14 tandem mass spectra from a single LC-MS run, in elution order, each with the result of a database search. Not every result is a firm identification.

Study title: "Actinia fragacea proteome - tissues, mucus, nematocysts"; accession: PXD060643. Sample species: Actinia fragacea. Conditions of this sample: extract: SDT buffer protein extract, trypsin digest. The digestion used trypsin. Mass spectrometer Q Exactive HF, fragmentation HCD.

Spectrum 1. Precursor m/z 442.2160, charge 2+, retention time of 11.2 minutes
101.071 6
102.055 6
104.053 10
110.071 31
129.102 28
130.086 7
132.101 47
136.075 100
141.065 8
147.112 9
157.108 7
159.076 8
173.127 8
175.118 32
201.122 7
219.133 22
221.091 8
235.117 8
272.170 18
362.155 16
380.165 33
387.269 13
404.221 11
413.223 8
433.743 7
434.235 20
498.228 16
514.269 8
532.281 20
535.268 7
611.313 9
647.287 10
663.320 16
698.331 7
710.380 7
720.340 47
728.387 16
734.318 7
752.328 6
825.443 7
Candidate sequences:
- NQHPSTSL: 0.45
Assignments: 101.071 = immonium Q | 110.071 = immonium H | 132.101 = y1 | 201.122 = y2-H2O | 219.133 = y2 | 362.155 = b3-H2O | 380.165 = b3 | 647.287 = b6-H2O | 734.318 = b7-H2O | 752.328 = b7

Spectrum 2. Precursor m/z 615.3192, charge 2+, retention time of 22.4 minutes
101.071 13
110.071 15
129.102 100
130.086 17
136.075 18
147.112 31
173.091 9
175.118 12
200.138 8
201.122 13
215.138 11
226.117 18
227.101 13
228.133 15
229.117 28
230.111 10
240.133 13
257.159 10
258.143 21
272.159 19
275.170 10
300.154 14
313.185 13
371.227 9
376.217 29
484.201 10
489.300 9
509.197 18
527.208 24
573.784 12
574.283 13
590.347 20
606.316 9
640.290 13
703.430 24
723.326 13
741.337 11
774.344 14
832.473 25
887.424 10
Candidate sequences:
- GN[Ammonia-loss]DKELTITQK: 0.70
Assignments: 101.071 = immonium Q | 129.102 = y1-H2O | 130.086 = y1-NH3 | 147.112 = y1 | 257.159 = y2-H2O | 258.143 = y2-NH3 | 275.170 = y2 | 371.227 = internal KEL | 376.217 = y3 | 489.300 = y4 | 509.197 = b5-H2O | 527.208 = b5 | 590.347 = y5 | 606.316 = parent-H2O++ | 640.290 = b6 | 703.430 = y6 | 723.326 = b7-H2O | 741.337 = b7 | 832.473 = y7

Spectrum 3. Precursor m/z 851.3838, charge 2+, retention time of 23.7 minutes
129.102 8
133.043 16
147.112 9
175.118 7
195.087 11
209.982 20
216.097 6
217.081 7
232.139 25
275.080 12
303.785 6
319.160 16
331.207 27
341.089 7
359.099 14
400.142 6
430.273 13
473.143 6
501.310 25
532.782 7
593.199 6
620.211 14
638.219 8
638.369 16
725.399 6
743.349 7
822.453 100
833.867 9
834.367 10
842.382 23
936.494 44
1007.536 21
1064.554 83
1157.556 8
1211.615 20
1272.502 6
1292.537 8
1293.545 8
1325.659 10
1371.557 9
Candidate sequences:
- ESC[Carbamidomethyl]NFGANPSHAVVGR: 0.90
Bond coverage: 14 of 15
Source protein: Melanotransferrin-like (LOC116294813, A0A6P8HPN3)
Residues: 51-66
Assignments: 133.043 = immonium C(cam) | 175.118 = y1 | 217.081 = b2 | 232.139 = y2 | 275.080 = internal C[Carbamidomethyl]N | 331.207 = y3 | 359.099 = b3-H2O | 430.273 = y4 | 473.143 = b4-H2O | 501.310 = y5 | 532.782 = y11++ | 620.211 = b5-H2O | 638.219 = b5 | 638.369 = y6 | 725.399 = y7 | 743.349 = y14++ | 822.453 = y8 | 842.382 = parent-H2O++ | 936.494 = y9 | 1007.536 = y10 | 1064.554 = y11 | 1211.615 = y12 | 1272.502 = b12 | 1325.659 = y13 | 1371.557 = b13

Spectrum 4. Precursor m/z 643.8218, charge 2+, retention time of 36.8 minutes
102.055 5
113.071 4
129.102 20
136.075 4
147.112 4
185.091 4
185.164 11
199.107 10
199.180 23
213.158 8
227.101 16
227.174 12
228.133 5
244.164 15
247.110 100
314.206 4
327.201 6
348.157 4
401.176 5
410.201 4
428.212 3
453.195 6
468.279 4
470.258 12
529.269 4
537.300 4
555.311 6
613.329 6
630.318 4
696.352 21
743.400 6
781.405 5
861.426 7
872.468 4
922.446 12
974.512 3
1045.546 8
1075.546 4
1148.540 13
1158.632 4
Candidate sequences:
- IVTGQNPASATPM: 0.85
Bond coverage: 5 of 12
Source protein: Glyoxalase 3-like (LOC116288450, A0A6P8HEU5)
Residues: 208-220
Assignments: 185.164 = a2 | 213.158 = b2 | 247.110 = y2 | 314.206 = b3 | 348.157 = y3 | 401.176 = internal TGQN | 428.212 = internal PASAT | 613.329 = b6

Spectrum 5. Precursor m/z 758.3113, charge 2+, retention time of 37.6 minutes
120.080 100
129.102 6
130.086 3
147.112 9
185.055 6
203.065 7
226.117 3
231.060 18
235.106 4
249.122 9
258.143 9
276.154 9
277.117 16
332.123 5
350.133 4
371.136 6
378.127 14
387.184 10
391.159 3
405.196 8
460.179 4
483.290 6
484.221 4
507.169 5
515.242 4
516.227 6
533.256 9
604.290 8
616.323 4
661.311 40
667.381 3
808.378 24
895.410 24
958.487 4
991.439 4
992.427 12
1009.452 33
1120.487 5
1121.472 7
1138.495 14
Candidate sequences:
- DDFENSFGAQEEK: 0.99
Bond coverage: 11 of 12
Source protein: Spectrin alpha chain, non-erythrocytic 1-like (LOC116308157, A0A6P8J9G7)
Residues: 513-525
Assignments: 120.080 = immonium F | 129.102 = y1-H2O | 130.086 = y1-NH3 | 147.112 = y1 | 203.065 = a2 | 231.060 = b2 | 235.106 = internal SF | 249.122 = internal FE-CO | 258.143 = y2-H2O | 276.154 = y2 | 277.117 = internal FE | 350.133 = a3 | 378.127 = b3 | 387.184 = y3-H2O | 391.159 = internal FEN | 405.196 = y3 | 507.169 = b4 | 515.242 = y4-H2O | 516.227 = y4-NH3 | 533.256 = y4 | 604.290 = y5 | 661.311 = y6 | 808.378 = y7 | 895.410 = y8 | 991.439 = y9-H2O | 992.427 = y9-NH3 | 1009.452 = y9 | 1120.487 = y10-H2O | 1121.472 = y10-NH3 | 1138.495 = y10

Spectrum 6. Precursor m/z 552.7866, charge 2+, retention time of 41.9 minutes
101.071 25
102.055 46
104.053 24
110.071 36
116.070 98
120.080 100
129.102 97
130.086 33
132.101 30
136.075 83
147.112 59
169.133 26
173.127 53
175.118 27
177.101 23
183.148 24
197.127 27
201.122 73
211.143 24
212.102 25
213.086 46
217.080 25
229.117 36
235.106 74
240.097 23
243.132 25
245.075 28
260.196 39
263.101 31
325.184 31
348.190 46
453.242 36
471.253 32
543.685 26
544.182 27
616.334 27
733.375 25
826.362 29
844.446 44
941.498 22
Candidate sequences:
- YPDLAEQLR: 0.80
Assignments: 101.071 = immonium Q | 102.055 = immonium E | 136.075 = immonium Y | 175.118 = y1 | 471.253 = y8++ | 616.334 = y5 | 844.446 = y7 | 941.498 = y8

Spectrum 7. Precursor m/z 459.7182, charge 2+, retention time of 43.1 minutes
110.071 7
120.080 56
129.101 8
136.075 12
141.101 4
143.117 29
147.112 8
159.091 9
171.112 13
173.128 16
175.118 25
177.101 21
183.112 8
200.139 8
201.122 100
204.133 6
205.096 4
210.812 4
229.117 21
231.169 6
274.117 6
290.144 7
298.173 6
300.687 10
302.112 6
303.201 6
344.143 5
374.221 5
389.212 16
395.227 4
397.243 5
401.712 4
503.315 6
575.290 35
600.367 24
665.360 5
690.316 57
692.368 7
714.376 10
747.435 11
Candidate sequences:
- DLDWVDR: 0.98
Bond coverage: 5 of 6
Source protein: Probable inactive 1-aminocyclopropane-1-carboxylate synthase-like protein 2 (LOC116308956, A0A6P8JCK1)
Residues: 254-260
Assignments: 159.091 = immonium W | 175.118 = y1 | 201.122 = a2 | 229.117 = b2 | 274.117 = internal DW-CO | 290.144 = y2 | 302.112 = internal DW | 344.143 = b3 | 389.212 = y3 | 575.290 = y4 | 690.316 = y5

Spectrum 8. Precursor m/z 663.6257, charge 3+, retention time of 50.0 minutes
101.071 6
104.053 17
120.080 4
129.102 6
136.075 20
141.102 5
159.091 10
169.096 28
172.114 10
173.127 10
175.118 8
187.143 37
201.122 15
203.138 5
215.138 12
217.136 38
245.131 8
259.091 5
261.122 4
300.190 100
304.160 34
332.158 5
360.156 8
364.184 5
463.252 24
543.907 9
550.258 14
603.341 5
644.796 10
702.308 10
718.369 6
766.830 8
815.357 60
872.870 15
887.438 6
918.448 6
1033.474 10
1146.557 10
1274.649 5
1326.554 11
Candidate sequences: none found

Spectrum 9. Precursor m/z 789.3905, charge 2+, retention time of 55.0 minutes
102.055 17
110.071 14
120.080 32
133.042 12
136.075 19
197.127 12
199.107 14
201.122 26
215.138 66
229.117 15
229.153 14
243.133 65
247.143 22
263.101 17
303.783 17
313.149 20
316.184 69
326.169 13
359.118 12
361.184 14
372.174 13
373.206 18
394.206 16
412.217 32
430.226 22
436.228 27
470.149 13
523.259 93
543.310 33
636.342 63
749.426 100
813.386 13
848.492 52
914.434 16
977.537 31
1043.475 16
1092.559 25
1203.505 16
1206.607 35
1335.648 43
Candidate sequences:
- IEENDEVLISGFGR: 0.99
Bond coverage: 9 of 13
Source protein: Small ribosomal subunit protein uS12 (LOC116286881, A0A6P8GYN9)
Residues: 94-107
Assignments: 102.055 = immonium E | 120.080 = immonium F | 201.122 = internal IS | 215.138 = a2 | 229.117 = internal EV | 243.133 = b2 | 359.118 = internal END | 372.174 = b3 | 436.228 = y4 | 523.259 = y5 | 636.342 = y6 | 749.426 = y7 | 848.492 = y8 | 977.537 = y9 | 1092.559 = y10 | 1206.607 = y11 | 1335.648 = y12

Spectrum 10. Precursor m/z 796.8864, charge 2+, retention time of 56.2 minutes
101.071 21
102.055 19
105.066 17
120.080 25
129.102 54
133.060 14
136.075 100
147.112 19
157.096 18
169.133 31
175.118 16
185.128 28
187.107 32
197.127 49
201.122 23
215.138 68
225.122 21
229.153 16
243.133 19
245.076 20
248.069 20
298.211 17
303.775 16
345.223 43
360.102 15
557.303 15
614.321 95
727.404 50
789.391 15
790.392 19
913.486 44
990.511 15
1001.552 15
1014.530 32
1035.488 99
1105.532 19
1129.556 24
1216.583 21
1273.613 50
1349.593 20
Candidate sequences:
- GVYGSDTWLGPDGIR: 0.99
Bond coverage: 11 of 14
Source protein: Uncharacterized protein LOC116298081 (LOC116298081, A0A6P8IAN1)
Residues: 187-201
Assignments: 129.102 = a2 | 136.075 = immonium Y | 157.096 = b2 | 175.118 = y1 | 345.223 = y3 | 557.303 = y5 | 614.321 = y6 | 727.404 = y7 | 913.486 = y8 | 1014.530 = y9 | 1129.556 = y10 | 1216.583 = y11 | 1273.613 = y12

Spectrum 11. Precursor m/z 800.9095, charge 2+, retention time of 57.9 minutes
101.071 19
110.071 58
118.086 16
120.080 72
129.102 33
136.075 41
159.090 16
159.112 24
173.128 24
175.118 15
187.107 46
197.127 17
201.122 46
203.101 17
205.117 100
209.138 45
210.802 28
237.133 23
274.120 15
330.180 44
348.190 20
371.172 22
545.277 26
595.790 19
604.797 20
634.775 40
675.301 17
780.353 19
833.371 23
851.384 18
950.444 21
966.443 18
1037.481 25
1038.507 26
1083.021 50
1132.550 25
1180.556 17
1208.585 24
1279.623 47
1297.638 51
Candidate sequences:
- VTFVPHEDLTSAVSV: 0.90
Bond coverage: 5 of 14
Source protein: NPC intracellular cholesterol transporter 2-like (LOC116295019, A0A6P8HQC9)
Residues: 61-75
Assignments: 110.071 = immonium H | 118.086 = y1 | 120.080 = immonium F | 173.128 = a2 | 187.107 = y2-H2O | 197.127 = internal VP | 201.122 = b2 | 205.117 = y2 | 330.180 = b3-H2O | 348.190 = b3 | 604.797 = b11-H2O++ | 1208.585 = b11-H2O | 1279.623 = b12-H2O | 1297.638 = b12

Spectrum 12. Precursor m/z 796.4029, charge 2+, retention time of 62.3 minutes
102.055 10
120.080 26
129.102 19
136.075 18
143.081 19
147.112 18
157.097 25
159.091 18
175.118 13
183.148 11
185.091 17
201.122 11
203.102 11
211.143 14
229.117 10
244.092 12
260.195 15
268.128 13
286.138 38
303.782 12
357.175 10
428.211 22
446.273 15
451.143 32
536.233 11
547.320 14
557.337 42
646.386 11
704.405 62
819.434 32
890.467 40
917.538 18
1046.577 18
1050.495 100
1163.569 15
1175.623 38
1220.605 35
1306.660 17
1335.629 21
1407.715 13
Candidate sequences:
- SPTMEEGTIVTWLK: 0.99
Bond coverage: 10 of 13
Source protein: Dihydrolipoamide acetyltransferase component of pyruvate dehydrogenase complex (LOC116290734, A0A6P8HFB4)
Residues: 56-69
Assignments: 102.055 = immonium E | 129.102 = y1-H2O | 147.112 = y1 | 157.097 = a2 | 159.091 = immonium W | 185.091 = b2 | 260.195 = y2 | 268.128 = b3-H2O | 286.138 = b3 | 446.273 = y3 | 547.320 = y4 | 646.386 = y5 | 917.538 = y8 | 1046.577 = y9 | 1175.623 = y10 | 1306.660 = y11 | 1407.715 = y12

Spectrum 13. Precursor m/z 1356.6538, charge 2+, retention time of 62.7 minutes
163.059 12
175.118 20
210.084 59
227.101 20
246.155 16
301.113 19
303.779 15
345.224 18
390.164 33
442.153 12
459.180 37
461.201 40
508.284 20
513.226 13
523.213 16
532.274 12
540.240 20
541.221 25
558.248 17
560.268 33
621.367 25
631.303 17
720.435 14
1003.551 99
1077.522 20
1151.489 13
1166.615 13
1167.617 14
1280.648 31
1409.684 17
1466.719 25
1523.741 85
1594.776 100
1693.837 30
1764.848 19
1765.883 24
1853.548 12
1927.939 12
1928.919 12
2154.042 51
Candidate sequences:
- ASN[Deamidated]GQVPEYAVAGGENYPGEVLYVAR at M+1: 0.90
Bond coverage: 17 of 25
Source protein: Natterin-4-like (LOC116306141, A0A6P8IY19)
Residues: 32-57
Assignments: 175.118 = y1 | 227.101 = internal PE | 246.155 = y2 | 301.113 = internal N[Deamidated]GQ | 345.224 = y3 | 390.164 = internal PEY | 442.153 = b5-NH3 | 459.180 = b5 | 461.201 = internal PEYA | 508.284 = y4 | 540.240 = b6-H2O | 541.221 = b6-NH3 | 558.248 = b6 | 560.268 = internal PEYAV | 621.367 = y5 | 631.303 = internal PEYAVA | 720.435 = y6 | 1003.551 = y9 | 1077.522 = y20++ | 1166.615 = y10 | 1167.617 = y10 13C | 1280.648 = y11 | 1409.684 = y12 | 1466.719 = y13 | 1523.741 = y14 | 1594.776 = y15 | 1693.837 = y16 | 1927.939 = y18 | 2154.042 = y20

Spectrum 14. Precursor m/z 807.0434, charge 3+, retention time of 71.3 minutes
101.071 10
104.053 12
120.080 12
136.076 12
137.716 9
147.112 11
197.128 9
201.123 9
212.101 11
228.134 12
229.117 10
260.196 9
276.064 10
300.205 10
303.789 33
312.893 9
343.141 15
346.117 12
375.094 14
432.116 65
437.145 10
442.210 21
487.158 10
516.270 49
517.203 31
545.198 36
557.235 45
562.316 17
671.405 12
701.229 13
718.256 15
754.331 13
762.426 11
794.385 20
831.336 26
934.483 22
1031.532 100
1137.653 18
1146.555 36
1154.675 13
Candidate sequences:
- DC[Carbamidomethyl]GQWAIPGGMVDPGDTVSNTLK at M+1: 0.90
Bond coverage: 10 of 22
Source protein: ADP-ribose pyrophosphatase, mitochondrial-like (LOC116291026, A0A6P8HC54)
Residues: 185-207
Assignments: 101.071 = immonium Q | 104.053 = immonium M | 147.112 = y1 | 201.123 = internal TV | 212.101 = internal PGG | 260.196 = y2 | 276.064 = b2 | 343.141 = internal PGGM | 346.117 = internal C[Carbamidomethyl]GQ | 442.210 = internal PGGMV | 516.270 = y10++ | 557.235 = internal PGGMVD | 562.316 = y5 | 701.229 = b6-NH3 | 718.256 = b6 | 762.426 = y7 | 794.385 = y16++ | 831.336 = b7 | 934.483 = y9 | 1031.532 = y10 | 1146.555 = y11